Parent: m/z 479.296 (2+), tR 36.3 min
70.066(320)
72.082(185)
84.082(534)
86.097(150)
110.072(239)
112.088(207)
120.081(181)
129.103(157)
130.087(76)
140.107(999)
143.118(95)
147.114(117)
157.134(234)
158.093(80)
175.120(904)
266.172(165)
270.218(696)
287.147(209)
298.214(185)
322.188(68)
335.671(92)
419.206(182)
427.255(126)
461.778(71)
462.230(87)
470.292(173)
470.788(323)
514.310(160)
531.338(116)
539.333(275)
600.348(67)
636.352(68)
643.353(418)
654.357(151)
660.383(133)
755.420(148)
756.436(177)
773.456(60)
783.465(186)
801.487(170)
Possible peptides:
#1 K[Propionyl]LESLRR | fairly high, 85%
Modifications: propionylation on K1
Molecular formula: C41H76N14O12
Theoretical neutral mass: 956.5767 Da
Backbone bonds with an ion: 4 of 6
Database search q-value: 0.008
Protein's organism: Homo sapiens
Precursor neutral mass: 956.577 Da
Annotated peaks: 175.120 is y_1, 531.338 is y_4, 266.172 is y_4²⁺, 660.383 is y_5, 773.456 is y_6, 298.214 is b_2, 427.255 is b_3, 783.465 is b_6, 158.093 is y_1-NH3, 514.310 is y_4-NH3, 643.353 is y_5-NH3, 756.436 is y_6-NH3, 157.134 is a_1, 270.218 is a_2, 470.292 is p-H2O²⁺, 470.788 is p-NH3²⁺, 86.097 is immonium L/I, 112.088 is immonium R-NH3

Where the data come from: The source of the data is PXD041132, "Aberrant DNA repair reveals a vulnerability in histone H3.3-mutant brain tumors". Derived from Homo sapiens. Experimental condition: strain: U2OS; material: cells (histone gel bands from total extract). The digestion used trypsin. How were the spectra acquired? On Q Exactive HF, using HCD.